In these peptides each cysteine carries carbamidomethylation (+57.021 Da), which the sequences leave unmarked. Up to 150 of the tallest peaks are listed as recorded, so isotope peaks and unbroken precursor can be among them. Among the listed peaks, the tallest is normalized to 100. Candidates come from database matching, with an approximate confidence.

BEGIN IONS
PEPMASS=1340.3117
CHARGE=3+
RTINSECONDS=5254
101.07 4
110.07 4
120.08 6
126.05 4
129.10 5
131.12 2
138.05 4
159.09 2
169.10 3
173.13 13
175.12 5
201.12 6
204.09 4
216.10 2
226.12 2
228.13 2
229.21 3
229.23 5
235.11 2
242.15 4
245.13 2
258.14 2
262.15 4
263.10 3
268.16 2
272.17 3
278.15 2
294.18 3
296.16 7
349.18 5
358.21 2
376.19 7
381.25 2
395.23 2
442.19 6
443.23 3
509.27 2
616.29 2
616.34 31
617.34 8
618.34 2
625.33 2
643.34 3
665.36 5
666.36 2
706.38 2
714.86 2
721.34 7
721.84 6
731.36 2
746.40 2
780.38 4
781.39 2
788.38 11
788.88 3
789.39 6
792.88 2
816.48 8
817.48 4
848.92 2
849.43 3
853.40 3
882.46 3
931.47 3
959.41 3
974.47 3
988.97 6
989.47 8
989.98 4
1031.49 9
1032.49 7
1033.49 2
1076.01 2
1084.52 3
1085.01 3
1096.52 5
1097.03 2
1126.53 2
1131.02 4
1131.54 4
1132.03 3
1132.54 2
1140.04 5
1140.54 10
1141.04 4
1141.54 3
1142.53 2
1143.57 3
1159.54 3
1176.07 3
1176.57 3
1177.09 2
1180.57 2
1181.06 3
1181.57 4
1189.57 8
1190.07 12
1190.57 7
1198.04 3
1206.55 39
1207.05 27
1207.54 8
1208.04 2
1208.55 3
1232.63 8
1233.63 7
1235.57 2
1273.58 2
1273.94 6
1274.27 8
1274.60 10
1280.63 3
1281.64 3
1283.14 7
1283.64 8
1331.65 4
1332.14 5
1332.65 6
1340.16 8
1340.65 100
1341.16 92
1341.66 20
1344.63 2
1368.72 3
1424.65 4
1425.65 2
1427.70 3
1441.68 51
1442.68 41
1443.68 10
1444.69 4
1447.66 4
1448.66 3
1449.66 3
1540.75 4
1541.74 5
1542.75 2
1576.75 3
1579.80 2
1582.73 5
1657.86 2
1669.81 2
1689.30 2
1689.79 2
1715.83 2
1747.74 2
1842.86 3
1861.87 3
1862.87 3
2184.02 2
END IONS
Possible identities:
1) SLPPTFGPATLFNHFSSLFDSSQVPANQGWGDGPLSSR [0.90]
Chemical formula: C182H264N48O56
Calculated monoisotopic mass: 4017.9286 Da
Error: -3.8 ppm
Matched intensity: 35%
Bond coverage: 18 of 37
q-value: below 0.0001
From protein: Ankyrin repeat and KH domain-containing protein 1 (ANKHD1, Q8IWZ3)
Position in protein: 2199-2236
Precursor neutral mass: 4017.913 Da
Stretches of unproven order: S1-L2, T5-F6, G7-D20, G33-L35
Interpreted peaks:
1441.68,y14
1442.68,y14 M+1
616.34,y6
173.13,a2
788.38,y8
1443.68,y14 M+2
1031.49,y10
617.34,y6 M+1
296.16,internal PPT
721.34,y14²⁺
376.19,internal LFD
1032.49,y10 M+1
201.12,b2
721.84,y14²⁺ M+1
120.08,Imm-F
789.39,y8 M+1
349.18,y3
175.12,y1
1541.74,y15 M+1
110.07,Imm-H
262.15,y2
1424.65,y14-NH3
101.07,Imm-Q
1444.69,y14 M+3
1540.75,y15
1280.63,b24-H2O²⁺
974.47,y9
849.43,b16-NH3²⁺
443.23,internal PPTF
1842.86,y18
1176.57,b22²⁺ M+1
169.10,internal PA
643.34,b6
1176.07,b22²⁺
1159.54,y11
263.10,internal FD
245.13,y2-NH3
1273.58,y12
618.34,y6 M+2
216.10,internal SQ
228.13,internal QV
625.33,b6-H2O
235.11,internal FS
268.16,internal VPA
731.36,y7
278.15,internal PPT-H2O
395.23,b4
1542.75,y15 M+2
1344.63,y13
1425.65,y14-NH3 M+1
226.12,internal GPA
848.92,b16-H2O²⁺
1033.49,y10 M+2
159.09,Imm-W

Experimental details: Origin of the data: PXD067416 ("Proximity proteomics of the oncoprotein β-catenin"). Sampled organism(s): Homo sapiens. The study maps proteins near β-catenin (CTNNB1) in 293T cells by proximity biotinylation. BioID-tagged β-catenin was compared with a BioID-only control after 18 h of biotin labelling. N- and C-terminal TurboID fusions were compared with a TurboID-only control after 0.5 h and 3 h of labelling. Recorded for this sample: strain: HEK293T; material: cells, streptavidin pull-down of biotinylated proteins; treatment: biotin; dose: 500 µM biotin; time: 3 h biotin labelling; medium: DMEM with 10% fetal bovine serum. Protease: trypsin. Mass spectrometer: LTQ Orbitrap Velos. Fragmentation method: HCD.